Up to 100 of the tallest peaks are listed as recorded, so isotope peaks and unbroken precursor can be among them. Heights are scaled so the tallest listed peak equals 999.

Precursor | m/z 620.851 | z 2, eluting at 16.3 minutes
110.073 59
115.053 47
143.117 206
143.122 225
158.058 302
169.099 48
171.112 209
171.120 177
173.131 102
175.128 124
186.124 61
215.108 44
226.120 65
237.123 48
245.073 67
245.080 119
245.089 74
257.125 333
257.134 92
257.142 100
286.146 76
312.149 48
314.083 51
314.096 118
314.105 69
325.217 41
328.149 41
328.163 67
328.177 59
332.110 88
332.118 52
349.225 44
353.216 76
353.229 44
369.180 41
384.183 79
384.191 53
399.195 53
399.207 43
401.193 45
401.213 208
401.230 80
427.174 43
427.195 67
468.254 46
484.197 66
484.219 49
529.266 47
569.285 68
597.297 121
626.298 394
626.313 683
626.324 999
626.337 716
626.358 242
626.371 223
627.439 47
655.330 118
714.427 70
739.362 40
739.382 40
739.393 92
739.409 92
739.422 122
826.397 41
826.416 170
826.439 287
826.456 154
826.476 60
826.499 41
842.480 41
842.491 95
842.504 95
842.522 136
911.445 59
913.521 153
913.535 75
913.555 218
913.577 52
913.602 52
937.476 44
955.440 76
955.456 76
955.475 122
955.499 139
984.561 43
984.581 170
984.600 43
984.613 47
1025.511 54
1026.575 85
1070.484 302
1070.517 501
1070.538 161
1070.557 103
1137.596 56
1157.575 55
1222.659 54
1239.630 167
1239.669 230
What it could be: unassigned
Measured neutral mass: 1239.687 Da

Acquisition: Material from Streptomyces globisporus was analysed. Streptomyces isolates from the rhizosphere of wild medicinal plants are screened for novel bioactive compounds, with shotgun proteomics used to support discovery and characterization. Isolates were grown in ISP-4 broth for three days and their intracellular proteins were profiled. Experimental condition: material: mycelium; setting: rhizosphere isolate of wild medicinal plants; medium: ISP-4 broth; time: 3 days growth; extract: intracellular proteins, tryptic digest. The protease used was trypsin. MS/MS acquired on TripleTOF 5600.